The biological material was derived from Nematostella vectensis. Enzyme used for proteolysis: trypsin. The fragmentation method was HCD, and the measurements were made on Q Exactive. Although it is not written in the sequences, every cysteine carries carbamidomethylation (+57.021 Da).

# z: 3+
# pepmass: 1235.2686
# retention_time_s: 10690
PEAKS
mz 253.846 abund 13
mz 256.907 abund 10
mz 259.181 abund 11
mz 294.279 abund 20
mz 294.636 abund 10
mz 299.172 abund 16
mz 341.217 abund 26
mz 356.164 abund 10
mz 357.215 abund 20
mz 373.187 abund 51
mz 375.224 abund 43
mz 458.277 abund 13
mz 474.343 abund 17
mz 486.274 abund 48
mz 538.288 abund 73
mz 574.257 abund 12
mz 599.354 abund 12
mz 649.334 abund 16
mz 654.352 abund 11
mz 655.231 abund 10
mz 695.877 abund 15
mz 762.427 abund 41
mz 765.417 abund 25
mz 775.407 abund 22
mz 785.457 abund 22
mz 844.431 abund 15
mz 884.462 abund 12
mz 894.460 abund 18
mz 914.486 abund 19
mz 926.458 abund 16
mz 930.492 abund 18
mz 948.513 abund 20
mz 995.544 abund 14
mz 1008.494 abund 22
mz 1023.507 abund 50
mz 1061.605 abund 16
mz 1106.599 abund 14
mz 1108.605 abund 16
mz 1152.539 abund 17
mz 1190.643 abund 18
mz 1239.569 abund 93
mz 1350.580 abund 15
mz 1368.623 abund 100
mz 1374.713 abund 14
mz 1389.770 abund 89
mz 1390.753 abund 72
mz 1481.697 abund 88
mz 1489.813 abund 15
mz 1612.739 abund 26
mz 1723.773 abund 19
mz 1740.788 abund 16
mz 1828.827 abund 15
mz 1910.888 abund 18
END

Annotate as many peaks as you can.
y3 +EVK at 375.22; y4 +Y at 538.29; y6 +NL at 765.42; y7 +E at 894.46; y8 +E at 1023.51; y9 +E at 1152.54; y10 +S at 1239.57; y11 +E at 1368.62; y12 +I at 1481.70; y13 +M at 1612.74; y14 +Q at 1740.79; y16 +GI at 1910.89; b5 at 649.33; b6 +L at 762.43; b8 +SV at 948.51; b9 +I at 1061.61; b10 +E at 1190.64; y3-H2O at 357.22; y11-H2O at 1350.58; y14-NH3 at 1723.77; b8-H2O at 930.49; int. QGI at 299.17; int. PQF at 373.19; int. PQFL at 486.27

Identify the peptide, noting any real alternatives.
#1 LYPQFLSVIESTWTQGIQMIESEEENLYEVK | 0.99